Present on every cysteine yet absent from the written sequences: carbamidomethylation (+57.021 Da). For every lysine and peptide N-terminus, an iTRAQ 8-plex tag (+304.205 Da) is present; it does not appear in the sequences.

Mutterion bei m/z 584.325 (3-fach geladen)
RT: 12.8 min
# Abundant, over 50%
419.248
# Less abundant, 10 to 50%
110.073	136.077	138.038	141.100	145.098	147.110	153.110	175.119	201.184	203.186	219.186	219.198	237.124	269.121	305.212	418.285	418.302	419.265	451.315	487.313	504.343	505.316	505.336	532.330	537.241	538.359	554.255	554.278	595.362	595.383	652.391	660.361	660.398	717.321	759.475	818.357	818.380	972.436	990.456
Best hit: ISFTGSSATGSK - near certain
Modifications: only the fixed ones
Chemical formula: C62[13C]14H127N19[15N]2O25
Calculated mass: 1749.9722 Da
Backbone bonds with an ion: 6 of 11
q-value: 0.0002
Observed mass: 1749.953 Da
Fragment annotation: cleaved tag = 305.212 | b1 = 418.302 | y1 = 451.315 | b2-H2O = 487.313 | b2 = 505.336 | y2 = 538.359 | y3 = 595.362 | b3 = 652.391

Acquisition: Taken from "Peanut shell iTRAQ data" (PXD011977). Derived from Arachis hypogaea. Recorded for this sample: run type: fraction series; material: shell; extract: high-pH reversed-phase peptide fraction; itraq channels: mixed treatment conditions. Protein cleavage by trypsin. Data were collected on TripleTOF 5600.